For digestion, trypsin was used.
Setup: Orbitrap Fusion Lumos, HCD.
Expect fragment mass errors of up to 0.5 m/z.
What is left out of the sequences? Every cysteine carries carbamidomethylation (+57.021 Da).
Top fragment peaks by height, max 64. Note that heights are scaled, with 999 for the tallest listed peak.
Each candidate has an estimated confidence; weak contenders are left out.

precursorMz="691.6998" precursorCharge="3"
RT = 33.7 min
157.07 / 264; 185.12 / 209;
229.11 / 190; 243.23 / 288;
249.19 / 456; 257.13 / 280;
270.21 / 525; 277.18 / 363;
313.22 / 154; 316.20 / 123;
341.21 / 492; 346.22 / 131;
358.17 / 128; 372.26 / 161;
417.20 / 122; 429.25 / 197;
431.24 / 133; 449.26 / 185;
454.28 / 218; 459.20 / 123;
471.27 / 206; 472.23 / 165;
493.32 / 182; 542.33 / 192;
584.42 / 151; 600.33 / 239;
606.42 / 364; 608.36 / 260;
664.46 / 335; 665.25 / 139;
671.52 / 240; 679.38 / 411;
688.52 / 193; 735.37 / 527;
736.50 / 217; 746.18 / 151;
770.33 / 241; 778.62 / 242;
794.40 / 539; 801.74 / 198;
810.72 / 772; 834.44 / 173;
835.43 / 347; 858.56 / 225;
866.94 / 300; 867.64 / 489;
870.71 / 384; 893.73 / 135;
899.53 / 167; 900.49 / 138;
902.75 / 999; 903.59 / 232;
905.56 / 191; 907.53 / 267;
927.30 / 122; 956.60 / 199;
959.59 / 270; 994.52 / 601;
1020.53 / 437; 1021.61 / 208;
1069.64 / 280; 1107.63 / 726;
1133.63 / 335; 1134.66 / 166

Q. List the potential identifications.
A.
1. GVIAIEDNKLDAVELM[Oxidation]QAK (0.99)

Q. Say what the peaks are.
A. b2+ at 157.07 | b3+ at 270.21 | a4+ at 313.22 | b4+ at 341.21 | y3+ at 346.22 | b5+ at 454.28 | y4+ at 493.32 | y5+ at 606.42 | y12++ at 688.52 | y6+ at 735.37 | y6+ isotope at 736.50 | y13++ at 746.18 | b8-H2O+ at 794.40 | y14++ at 810.72 | y7+ at 834.44 | y15++ at 866.94 | y16++ at 902.75 | y8+ at 905.56 | y9+ at 1020.53 | y9+ isotope at 1021.61 | y10+ at 1133.63 | y10+ isotope at 1134.66

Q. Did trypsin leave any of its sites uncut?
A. The chain stayed uncut after K9, which makes 1.

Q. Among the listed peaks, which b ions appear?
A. b2, b3, b4 and b5.

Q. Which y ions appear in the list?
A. y3, y4, y5, y6, y7, y8, y9, y10, y12, y13, y14, y15 and y16.